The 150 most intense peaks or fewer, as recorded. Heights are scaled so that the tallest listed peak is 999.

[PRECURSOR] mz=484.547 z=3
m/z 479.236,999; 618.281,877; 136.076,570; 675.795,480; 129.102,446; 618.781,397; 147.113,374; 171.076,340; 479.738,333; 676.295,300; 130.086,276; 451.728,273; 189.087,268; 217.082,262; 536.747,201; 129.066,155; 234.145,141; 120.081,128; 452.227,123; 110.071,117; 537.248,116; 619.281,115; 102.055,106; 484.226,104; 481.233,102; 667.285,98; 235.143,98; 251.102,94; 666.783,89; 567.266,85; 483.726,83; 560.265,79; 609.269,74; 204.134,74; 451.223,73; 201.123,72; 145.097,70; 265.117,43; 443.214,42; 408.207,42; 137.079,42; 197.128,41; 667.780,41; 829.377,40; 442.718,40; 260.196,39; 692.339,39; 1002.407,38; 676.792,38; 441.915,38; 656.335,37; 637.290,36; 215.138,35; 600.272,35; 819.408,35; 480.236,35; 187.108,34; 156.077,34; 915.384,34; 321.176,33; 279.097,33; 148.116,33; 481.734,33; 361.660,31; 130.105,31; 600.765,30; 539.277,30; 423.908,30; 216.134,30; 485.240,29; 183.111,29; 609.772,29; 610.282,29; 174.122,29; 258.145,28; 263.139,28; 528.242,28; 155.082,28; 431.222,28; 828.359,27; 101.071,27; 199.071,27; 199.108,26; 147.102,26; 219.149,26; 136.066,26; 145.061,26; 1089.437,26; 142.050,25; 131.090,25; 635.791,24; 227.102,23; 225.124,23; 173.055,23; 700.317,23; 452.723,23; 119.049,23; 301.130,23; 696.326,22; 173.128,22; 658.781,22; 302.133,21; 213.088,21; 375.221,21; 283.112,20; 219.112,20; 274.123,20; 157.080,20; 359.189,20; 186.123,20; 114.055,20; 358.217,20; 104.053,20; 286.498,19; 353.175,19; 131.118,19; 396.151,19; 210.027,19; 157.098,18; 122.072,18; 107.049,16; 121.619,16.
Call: TDYDTREYSSSK (high, 99%)
Modifications: none | Elemental formula: C60H90N16O26 | Bonds covered: 9 of 11 | Protein: E3 ubiquitin-protein ligase RBBP6 (RBBP6, Q7Z6E9) | Protein positions: 1475-1486
Fragment ions: immonium E (102.06); y1-H2O (129.10); y1-NH3 (130.09); y1-H2O iso1 (130.11); y1-NH3 iso1 (131.09); immonium Y (136.08); immonium Y iso1 (137.08); y1 (147.11); y1 iso1 (148.12); a2 (189.09); b2-H2O (199.07); y2-H2O (216.13); b2 (217.08); y2 (234.15); YS internal (251.10); DY internal (279.10); y3 (321.18); y4 (408.21); y8++ (479.24); y8++ iso1 (479.74); y8++ iso2 (480.24); y9++ (536.75); y9++ iso1 (537.25); y10++ (618.28); y10++ iso1 (618.78); y10++ iso2 (619.28); y11-H2O++ (666.78); y11-NH3++ (667.29); y11-NH3++ iso1 (667.78); y11++ (675.80); y11++ iso1 (676.30); y11++ iso2 (676.79); y6 (700.32)

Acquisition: The sample was obtained from Homo sapiens. Proteomes of microdissected cells from formalin-fixed paraffin-embedded human colorectal normal mucosa, adenoma and cancer were compared. The design supports comparison of disease groups across patients, with several runs per patient sample. Sample conditions: material: colorectal tissue, microdissected cells (FFPE); clinical group: adenoma. Proteins were proteolysed with trypsin. Peptides were fragmented with HCD.